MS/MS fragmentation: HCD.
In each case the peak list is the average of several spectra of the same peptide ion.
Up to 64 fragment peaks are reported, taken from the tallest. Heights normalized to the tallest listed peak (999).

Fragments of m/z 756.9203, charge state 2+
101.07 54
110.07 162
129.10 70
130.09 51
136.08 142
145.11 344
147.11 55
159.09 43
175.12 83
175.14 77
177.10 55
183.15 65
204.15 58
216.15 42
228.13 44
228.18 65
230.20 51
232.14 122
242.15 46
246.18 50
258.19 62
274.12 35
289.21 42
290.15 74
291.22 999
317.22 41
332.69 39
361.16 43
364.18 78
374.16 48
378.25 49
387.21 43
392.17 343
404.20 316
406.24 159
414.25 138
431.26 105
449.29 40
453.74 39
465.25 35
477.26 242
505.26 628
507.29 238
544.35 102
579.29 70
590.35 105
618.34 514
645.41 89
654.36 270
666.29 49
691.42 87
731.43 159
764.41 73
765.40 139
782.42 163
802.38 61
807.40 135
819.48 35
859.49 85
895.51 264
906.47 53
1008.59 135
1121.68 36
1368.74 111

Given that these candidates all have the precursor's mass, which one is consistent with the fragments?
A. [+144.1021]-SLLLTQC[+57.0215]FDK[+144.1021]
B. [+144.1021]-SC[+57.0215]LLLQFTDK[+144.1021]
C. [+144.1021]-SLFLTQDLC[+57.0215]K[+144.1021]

B: [+144.1021]-SC[+57.0215]LLLQFTDK[+144.1021].

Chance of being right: 99%
Fragment ions:
  101.07 immonium Q
  145.11 whole tag
  204.15 a1
  232.14 b1
  242.15 int(LQ)
  274.12 int(C[+57.0215]L)
  291.22 y1
  364.18 a2
  374.16 b2-H2O
  387.21 int(C[+57.0215]LL)
  392.17 b2
  406.24 y2
  477.26 a3
  505.26 b3
  507.29 y3
  590.35 a4
  618.34 b4
  654.36 y4
  731.43 b5
  764.41 y5-H2O
  765.40 y5-NH3
  782.42 y5
  859.49 b6
  895.51 y6
  1008.59 y7
  1121.68 y8